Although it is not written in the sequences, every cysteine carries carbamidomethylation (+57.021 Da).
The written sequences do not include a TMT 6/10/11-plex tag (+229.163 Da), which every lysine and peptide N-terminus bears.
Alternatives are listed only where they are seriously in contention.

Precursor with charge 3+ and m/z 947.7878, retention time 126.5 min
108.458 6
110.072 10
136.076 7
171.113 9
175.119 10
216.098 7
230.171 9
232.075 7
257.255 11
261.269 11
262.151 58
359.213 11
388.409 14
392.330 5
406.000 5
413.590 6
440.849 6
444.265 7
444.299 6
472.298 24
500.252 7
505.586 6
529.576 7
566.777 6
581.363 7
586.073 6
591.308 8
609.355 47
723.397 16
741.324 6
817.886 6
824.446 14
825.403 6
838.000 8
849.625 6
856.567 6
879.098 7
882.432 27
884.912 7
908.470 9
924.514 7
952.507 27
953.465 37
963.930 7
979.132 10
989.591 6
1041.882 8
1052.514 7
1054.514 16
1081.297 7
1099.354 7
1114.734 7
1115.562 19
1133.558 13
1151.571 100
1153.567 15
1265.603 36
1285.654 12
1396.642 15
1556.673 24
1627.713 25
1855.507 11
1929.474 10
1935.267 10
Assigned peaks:
175.119	y1 +R
262.151	y2 +S
591.308	y5 +TID
825.403	y7 +SF
882.432	y8 +G
953.465	y9 +A
1054.514	y10 +T
1151.571	y11 +P
1265.603	y12 +N
1396.642	y13 +M
1556.673	y14 +C
1627.713	y15 +A
359.213	b1 +E
472.298	b2 +I
609.355	b3 +H
723.397	b4 +N
824.446	b5 +T
952.507	b6 +Q
1115.562	b7 +Y
1285.654	b9 +VA
1133.558	y11-H2O
444.299	a2
581.363	a3
924.514	a6
171.113	internal-VA
216.098	internal-NT
232.075	internal-AC
110.072	imm H
136.076	imm Y
230.171	cleaved tag
Sequences that fit:
* EIHNTQYVACMNPTAGSFTIDSR - 0.99
Mods: only the fixed ones
Formula: C118[13C]4H190N33[15N]O40S2
Monoisotopic mass: 2840.3425 Da

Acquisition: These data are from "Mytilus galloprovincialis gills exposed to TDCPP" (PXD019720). Sample organism: Mytilus galloprovincialis. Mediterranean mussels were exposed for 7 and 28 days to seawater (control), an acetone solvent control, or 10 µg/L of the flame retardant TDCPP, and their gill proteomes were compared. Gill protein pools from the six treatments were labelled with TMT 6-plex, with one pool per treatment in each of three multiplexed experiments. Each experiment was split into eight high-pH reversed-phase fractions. Recorded for this sample: run type: fraction series; material: gills; mixed conditions: control, solvent control (acetone) and TDCPP 10 µg/L at 7 and 28 days; extract: high pH reversed-phase peptide fraction; fraction: fraction 7. The sample was digested using trypsin. Recorded on LTQ Orbitrap Elite.